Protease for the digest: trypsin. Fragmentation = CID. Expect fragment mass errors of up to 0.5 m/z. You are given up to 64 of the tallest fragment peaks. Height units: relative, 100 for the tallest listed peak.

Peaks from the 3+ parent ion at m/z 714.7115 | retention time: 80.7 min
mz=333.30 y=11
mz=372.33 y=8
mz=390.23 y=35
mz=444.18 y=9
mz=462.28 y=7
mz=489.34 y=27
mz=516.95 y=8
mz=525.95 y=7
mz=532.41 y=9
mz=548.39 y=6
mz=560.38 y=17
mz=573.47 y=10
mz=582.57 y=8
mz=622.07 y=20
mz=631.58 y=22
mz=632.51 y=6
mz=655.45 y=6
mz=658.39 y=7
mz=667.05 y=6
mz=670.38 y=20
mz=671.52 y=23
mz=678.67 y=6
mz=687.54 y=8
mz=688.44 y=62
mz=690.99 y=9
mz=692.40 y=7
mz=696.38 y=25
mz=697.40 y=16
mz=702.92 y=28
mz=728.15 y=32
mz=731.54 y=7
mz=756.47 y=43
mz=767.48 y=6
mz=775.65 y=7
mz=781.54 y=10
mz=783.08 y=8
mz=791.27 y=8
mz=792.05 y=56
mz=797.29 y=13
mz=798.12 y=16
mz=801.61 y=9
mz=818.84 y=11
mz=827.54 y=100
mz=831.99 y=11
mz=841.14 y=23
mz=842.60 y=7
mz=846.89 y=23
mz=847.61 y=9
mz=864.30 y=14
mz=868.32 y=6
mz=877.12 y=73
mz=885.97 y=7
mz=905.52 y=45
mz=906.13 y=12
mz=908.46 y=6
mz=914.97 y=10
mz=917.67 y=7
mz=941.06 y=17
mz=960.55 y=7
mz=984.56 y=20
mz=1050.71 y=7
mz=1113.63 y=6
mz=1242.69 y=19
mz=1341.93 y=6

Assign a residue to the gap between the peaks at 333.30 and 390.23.
The residue matching the gap of 56.93 is glycine (G), residue mass 57.02.

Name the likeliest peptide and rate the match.
EGFQPLQELAEVLGAAVGASR
Probability: 99%

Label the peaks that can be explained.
{"827.54": "b16^2", "877.12": "b17^2", "688.44": "y8", "792.05": "b15^2", "756.47": "b14^2", "390.23": "y4", "728.15": "b13^2", "489.34": "y5", "671.52": "b12^2", "841.14": "y17^2", "670.38": "y8-H2O", "984.56": "b20^2", "622.07": "b11^2", "1242.69": "b11", "941.06": "b19^2", "560.38": "y6", "333.30": "y3", "831.99": "y17-H2O^2", "444.18": "b4-H2O", "801.61": "y9", "783.08": "b15-H2O^2", "372.33": "y4-H2O", "462.28": "b4", "655.45": "b6-NH3", "1113.63": "b10", "548.39": "b10-H2O^2"}

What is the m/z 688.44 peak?
What appears at m/z 688.44 is y8, namely the last 8 residues (GAAVGASR), charge 1+.

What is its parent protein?
Electron transfer flavoprotein subunit alpha (etfA, P94551), residues 217 to 237.